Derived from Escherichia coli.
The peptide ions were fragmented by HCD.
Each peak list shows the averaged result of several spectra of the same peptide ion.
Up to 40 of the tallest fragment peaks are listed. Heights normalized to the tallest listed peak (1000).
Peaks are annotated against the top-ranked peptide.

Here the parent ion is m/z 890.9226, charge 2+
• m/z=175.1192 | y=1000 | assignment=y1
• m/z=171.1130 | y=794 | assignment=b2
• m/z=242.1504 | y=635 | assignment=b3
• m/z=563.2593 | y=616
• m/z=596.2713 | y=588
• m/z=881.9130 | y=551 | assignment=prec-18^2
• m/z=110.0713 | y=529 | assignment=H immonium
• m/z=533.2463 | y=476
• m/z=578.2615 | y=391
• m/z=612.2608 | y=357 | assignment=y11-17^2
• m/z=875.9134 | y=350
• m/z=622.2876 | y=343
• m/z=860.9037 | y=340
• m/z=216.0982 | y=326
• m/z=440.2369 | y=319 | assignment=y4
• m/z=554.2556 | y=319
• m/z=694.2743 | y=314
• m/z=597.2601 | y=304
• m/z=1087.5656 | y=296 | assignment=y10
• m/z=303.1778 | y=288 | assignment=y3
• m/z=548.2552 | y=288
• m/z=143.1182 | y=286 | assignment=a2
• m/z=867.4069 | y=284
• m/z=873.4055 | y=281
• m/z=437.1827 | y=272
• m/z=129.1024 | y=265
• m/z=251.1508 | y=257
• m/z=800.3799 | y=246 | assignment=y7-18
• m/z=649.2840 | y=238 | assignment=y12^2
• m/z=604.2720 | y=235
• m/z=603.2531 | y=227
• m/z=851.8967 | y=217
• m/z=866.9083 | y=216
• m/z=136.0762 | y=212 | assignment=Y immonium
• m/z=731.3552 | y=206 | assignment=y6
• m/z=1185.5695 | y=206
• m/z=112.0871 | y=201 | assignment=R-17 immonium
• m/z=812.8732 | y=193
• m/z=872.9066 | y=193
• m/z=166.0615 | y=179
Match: VAALEGDVLGSYQHGAR, carrying a potassium ion in place of a proton (+37.956 Da) at an undetermined site - high, 99%
Protein: Elongation factor Ts (tsf, P0A6P1) | Position in protein: 135-151 | Organism: Escherichia coli